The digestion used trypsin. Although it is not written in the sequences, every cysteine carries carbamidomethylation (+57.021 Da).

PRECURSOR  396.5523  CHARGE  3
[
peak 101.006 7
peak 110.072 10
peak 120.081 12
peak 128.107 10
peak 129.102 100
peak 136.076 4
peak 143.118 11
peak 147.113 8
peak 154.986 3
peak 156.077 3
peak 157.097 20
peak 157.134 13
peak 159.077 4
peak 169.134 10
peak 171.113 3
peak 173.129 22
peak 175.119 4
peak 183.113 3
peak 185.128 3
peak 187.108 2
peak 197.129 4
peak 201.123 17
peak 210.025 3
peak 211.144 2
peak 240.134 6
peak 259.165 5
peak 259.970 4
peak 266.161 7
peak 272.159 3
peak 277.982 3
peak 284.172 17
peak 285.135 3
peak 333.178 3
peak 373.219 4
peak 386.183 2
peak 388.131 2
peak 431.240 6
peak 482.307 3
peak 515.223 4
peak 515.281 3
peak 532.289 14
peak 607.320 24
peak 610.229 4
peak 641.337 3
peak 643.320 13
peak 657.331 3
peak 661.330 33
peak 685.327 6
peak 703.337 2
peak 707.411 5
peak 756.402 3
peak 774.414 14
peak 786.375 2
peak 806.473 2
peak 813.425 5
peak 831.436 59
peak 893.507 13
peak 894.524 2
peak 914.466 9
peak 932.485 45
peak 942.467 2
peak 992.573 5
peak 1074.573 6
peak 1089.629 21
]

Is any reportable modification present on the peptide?
Negative.

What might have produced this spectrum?
* GVVTGIETFHK | 0.99

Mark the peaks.
110.072  imm H
120.081  imm F
129.102  a2
143.118  internal-GI-CO
147.113  y1
157.097  b2
159.077  internal-TG
171.113  internal-GI
173.129  internal-VT-CO
183.113  internal-VT-H2O
201.123  internal-VT
266.161  y2-H2O
272.159  internal-TGI
284.172  y2
285.135  internal-FH
386.183  internal-TFH
431.240  y3
515.223  internal-ETFH
532.289  y4
643.320  y5-H2O
661.330  y5
756.402  y6-H2O
774.414  y6
813.425  y7-H2O
831.436  y7
914.466  y8-H2O
932.485  y8

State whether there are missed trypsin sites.
No.

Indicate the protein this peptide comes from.
Translation elongation factor Tu, putative (ACA1_051850, L8GPT9), residues 299 to 309.